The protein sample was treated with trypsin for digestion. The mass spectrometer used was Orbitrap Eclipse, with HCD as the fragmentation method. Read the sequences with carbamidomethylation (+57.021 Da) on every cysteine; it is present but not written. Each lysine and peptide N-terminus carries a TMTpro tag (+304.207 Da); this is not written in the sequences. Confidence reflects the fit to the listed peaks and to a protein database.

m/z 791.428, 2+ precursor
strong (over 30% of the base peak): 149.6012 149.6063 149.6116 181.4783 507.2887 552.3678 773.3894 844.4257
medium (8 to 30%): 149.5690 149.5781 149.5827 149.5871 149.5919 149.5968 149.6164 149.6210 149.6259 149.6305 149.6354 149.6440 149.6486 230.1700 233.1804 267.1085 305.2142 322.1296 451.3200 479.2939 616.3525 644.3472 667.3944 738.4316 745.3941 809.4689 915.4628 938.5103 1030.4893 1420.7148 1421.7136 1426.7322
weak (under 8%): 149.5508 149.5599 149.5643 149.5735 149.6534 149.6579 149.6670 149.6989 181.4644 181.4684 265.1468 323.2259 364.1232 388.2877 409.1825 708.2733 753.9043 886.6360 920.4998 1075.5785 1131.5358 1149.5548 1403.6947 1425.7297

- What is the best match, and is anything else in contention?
  W[Oxidation]HEAADTK [probable, 90%]

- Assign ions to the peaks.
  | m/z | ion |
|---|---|
| 305.21 | intact tag |
| 409.18 | internal HEAA |
| 451.32 | y1 |
| 479.29 | a1 |
| 507.29 | b1 |
| 552.37 | y2 |
| 616.35 | a2 |
| 644.35 | b2 |
| 667.39 | y3 |
| 738.43 | y4 |
| 745.39 | a3 |
| 773.39 | b3 |
| 809.47 | y5 |
| 844.43 | b4 |
| 915.46 | b5 |
| 920.50 | y6-H2O |
| 938.51 | y6 |
| 1030.49 | b6 |
| 1075.58 | y7 |
| 1131.54 | b7 |

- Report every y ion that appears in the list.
  y1, y2, y3, y4, y5, y6 and y7.

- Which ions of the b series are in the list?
  b1, b2, b3, b4, b5, b6 and b7.

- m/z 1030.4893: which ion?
  m/z 1030.4893 is assigned as b6, that is, the first 6 residues (WHEAAD), charge 1+.